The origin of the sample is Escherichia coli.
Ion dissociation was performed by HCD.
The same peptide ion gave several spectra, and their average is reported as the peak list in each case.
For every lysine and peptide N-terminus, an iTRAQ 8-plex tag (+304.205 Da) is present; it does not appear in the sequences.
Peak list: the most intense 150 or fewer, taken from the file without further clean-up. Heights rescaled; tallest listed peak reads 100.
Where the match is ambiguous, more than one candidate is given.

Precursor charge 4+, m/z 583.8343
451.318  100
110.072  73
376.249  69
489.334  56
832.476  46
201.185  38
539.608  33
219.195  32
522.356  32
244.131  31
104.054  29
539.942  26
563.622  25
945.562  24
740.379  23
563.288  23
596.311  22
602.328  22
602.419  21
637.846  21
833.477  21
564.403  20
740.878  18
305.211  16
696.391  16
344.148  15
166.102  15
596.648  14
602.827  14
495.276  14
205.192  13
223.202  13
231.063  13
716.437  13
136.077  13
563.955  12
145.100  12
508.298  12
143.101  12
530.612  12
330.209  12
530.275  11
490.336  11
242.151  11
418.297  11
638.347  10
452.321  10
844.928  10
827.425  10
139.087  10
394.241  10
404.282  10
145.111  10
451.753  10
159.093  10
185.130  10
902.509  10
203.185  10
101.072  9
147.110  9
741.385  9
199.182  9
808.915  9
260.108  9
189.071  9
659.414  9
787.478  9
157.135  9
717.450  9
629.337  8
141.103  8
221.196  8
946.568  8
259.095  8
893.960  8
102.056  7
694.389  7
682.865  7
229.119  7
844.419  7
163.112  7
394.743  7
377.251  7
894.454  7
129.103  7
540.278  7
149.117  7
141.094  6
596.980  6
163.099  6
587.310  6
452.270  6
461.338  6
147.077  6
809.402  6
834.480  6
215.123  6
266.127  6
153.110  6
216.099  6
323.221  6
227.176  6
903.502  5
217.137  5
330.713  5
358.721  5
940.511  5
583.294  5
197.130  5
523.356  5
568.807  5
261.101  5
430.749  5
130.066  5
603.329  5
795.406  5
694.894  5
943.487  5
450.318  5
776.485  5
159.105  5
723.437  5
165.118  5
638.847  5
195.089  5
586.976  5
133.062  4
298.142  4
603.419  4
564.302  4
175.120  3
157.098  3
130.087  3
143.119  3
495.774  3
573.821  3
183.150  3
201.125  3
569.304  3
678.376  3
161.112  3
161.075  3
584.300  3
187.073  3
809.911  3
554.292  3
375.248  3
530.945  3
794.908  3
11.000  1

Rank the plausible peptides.
AIIN(+0.98)DILAGMLDAGHAK
ID confidence: 99%

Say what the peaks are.
imm M at 104.05, imm H at 110.07, LA-CO internal at 157.14, GM-CO internal at 161.08, LA internal at 185.13, DA internal at 187.07, GM internal at 189.07, GH internal at 195.09, II-CO internal at 199.18, IN(+0.98)-CO internal at 201.13, II internal at 227.18, IN(+0.98) internal at 229.12, N(+0.98)D internal at 231.06, LAG internal at 242.15, AGM internal at 260.11, AGH internal at 266.13, intact tag at 305.21, y3^2 at 330.21, y3^2 isotope at 330.71, IN(+0.98)D internal at 344.15, y4^2 at 358.72, b1 at 376.25, b1 isotope at 377.25, y5^2 at 394.24, y5^2 isotope at 394.74, y1 at 451.32, y6^2 at 451.75, y1 isotope at 452.32, a2 at 461.34, b2 at 489.33, b2 isotope at 490.34, y7^2 at 508.30, y2 at 522.36, y2 isotope at 523.36, y8^2 at 573.82, y9^2 at 602.33, b3 at 602.42, y9^2 isotope at 602.83, y9^2 2nd isotope at 603.33, b3 isotope at 603.42, y10-NH3^2 at 629.34, y10^2 at 637.85, y10^2 isotope at 638.35, y10^2 2nd isotope at 638.85, y3 at 659.41, y11^2 at 694.39, y11^2 isotope at 694.89, y4 at 716.44, b4 at 717.45, y5 at 787.48, b5 at 832.48, b5 isotope at 833.48, b5 2nd isotope at 834.48, y6 at 902.51, y6 isotope at 903.50, b6 at 945.56, b6 isotope at 946.57

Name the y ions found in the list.
y1, y2, y3, y4, y5, y6, y7, y8, y9, y10 and y11.

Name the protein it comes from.
UDP-N-acetylmuramoyl-L-alanyl-D-glutamate--2,6-diaminopimelate ligase (murE, P22188), residues 423 to 439.

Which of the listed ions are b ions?
b1, b2, b3, b4, b5 and b6.